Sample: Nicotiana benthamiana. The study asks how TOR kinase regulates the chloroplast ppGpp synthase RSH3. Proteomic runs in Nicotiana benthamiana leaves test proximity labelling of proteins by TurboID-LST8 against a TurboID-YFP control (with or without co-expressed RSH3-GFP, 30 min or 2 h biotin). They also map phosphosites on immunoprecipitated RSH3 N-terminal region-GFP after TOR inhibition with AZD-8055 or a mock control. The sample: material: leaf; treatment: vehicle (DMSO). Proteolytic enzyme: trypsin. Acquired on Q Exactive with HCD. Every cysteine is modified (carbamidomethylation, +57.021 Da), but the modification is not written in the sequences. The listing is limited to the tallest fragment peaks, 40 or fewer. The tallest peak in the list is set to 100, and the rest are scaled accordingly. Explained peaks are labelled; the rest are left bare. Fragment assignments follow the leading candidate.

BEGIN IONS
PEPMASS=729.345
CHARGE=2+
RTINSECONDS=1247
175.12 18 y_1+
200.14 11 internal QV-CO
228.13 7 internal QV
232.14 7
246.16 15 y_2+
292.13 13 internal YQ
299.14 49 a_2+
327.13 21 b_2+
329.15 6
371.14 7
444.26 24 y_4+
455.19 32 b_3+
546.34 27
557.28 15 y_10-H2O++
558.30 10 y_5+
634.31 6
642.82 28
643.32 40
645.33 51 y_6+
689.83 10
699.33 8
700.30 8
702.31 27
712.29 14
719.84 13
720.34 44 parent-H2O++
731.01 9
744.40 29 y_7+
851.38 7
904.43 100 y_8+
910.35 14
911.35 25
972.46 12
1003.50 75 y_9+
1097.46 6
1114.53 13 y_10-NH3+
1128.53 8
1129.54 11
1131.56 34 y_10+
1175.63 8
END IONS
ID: YYQVCVSNPTAR (0.99)
Molecular formula: C63H96N18O20S
Calculated mass: 1456.6769 Da
Neutral mass: 1456.675 Da